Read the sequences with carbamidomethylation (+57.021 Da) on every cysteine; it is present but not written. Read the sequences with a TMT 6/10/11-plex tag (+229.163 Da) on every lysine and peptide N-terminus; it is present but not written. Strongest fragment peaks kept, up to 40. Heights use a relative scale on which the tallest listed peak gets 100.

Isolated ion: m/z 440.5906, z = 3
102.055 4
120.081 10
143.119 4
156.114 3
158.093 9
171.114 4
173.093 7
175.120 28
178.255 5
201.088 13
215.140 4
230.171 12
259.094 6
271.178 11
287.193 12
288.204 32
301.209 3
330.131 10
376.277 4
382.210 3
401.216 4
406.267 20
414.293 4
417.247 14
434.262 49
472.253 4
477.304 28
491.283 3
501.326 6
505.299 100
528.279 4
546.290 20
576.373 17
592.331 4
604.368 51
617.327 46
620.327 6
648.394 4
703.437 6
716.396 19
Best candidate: GFAVVAEEIR
How sure: 75%
Other contenders: GFGIVAEEIR, 20%
More than one peptide fits the precursor and some of the fragments.
Observed mass: 1318.750 Da
Annotated peaks (top candidate): immonium E (102.055) | immonium F (120.081) | int. AV-CO (143.119) | y1-NH3 (158.093) | int. AV (171.114) | int. AE-CO (173.093) | y1 (175.120) | int. AE (201.088) | cleaved tag (230.171) | int. EE (259.094) | y2-NH3 (271.178) | b1 (287.193) | y2 (288.204) | int. AEE (330.131) | a2 (406.267) | y3 (417.247) | b2 (434.262) | a3 (477.304) | b3 (505.299) | y4-H2O (528.279) | y4 (546.290) | a4 (576.373) | b4 (604.368) | y5 (617.327) | b5 (703.437) | y6 (716.396)

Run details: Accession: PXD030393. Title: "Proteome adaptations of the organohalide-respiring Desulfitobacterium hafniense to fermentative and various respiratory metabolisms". This one is from Desulfitobacterium hafniense DCB-2. Sample conditions: strain: DCB-2; material: cells; extract: OFF-Gel peptide fraction; fraction: 02. Proteins were subjected to digestion with trypsin. Instrument and fragmentation method: Orbitrap Fusion Lumos, HCD.